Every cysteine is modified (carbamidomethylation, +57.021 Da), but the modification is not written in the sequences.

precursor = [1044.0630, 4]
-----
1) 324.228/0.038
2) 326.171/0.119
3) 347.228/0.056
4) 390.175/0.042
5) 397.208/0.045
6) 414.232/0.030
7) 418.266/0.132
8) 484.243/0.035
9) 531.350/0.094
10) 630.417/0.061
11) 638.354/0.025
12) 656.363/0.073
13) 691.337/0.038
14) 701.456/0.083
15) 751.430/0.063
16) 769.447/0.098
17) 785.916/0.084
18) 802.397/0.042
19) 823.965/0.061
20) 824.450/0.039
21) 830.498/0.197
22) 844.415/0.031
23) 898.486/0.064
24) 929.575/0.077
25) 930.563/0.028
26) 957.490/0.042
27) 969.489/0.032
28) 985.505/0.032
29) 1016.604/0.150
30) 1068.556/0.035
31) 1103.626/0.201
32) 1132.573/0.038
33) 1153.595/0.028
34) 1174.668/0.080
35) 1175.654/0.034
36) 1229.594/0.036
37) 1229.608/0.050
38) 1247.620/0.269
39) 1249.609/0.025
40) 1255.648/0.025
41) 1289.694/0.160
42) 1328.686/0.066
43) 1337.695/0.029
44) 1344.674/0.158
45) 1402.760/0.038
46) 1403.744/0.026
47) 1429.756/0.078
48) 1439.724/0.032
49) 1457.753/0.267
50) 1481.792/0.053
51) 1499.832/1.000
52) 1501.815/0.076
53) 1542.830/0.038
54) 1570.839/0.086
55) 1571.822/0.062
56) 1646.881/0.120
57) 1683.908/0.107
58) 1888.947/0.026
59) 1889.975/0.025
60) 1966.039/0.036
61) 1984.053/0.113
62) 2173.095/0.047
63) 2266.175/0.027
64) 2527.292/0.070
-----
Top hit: ELGKEVIESFDPLIITQASTINQFPLDASSVEAVLAISK, 99%
Matched intensity: 87%
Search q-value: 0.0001
Neutral mass: 4172.223 Da
Labelled peaks: 324.228 internal PLI, 326.171 internal DPL, 347.228 y3, 390.175 internal NQF, 397.208 internal PLDA, 414.232 internal GKEV, 418.266 y4, 484.243 internal PLDAS, 531.350 y5, 630.417 y6, 638.354 b6-H2O, 656.363 b6, 701.456 y7, 751.430 b7-H2O, 769.447 b7, 785.916 b14++, 823.965 y16++, 830.498 y8, 898.486 b8, 929.575 y9, 985.505 b9, 1016.604 y10, 1103.626 y11, 1132.573 b10, 1174.668 y12, 1229.608 b11-H2O, 1247.620 b11, 1255.648 b23-NH3++, 1289.694 y13, 1328.686 b24-H2O++, 1337.695 b24++, 1344.674 b12, 1402.760 y14, 1429.756 a13, 1439.724 b13-H2O, 1457.753 b13, 1481.792 y15-H2O, 1499.832 y15, 1570.839 b14, 1646.881 y16, 1683.908 b15, 1966.039 y37++, 1984.053 b18, 2527.292 b23

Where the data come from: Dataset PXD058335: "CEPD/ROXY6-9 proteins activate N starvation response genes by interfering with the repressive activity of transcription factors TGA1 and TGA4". The specimen is from Arabidopsis thaliana. Proximity labeling (TurboID) was used to identify proteins near the glutaredoxin-like protein ROXY9/CEPD in Arabidopsis roots, to understand how CEPDs activate nitrogen starvation response genes through TGA1/TGA4 transcription factors. Roots from UBQ10:HA2-TurboID-ROXY9 lines (cepd quadruple mutant background) and a UBQ10:HA2-TurboID control line, grown under full-nutrition or full-to-low nitrogen transfer regimes, were biotin-labeled in 4 independent experiments. Roots labeled with 150 µM biotin for 1 h; streptavidin bead enrichment of biotinylated proteins, SDS-PAGE in-gel trypsin digest, C18 StageTip cleanup; nanoLC-MS/MS on Q Exactive HF, DDA top10 HCD. The proteins had been digested by trypsin. The spectra were recorded on Q Exactive HF. Fragment m/z values are singly charged equivalents where a charge could be assigned, and as recorded otherwise.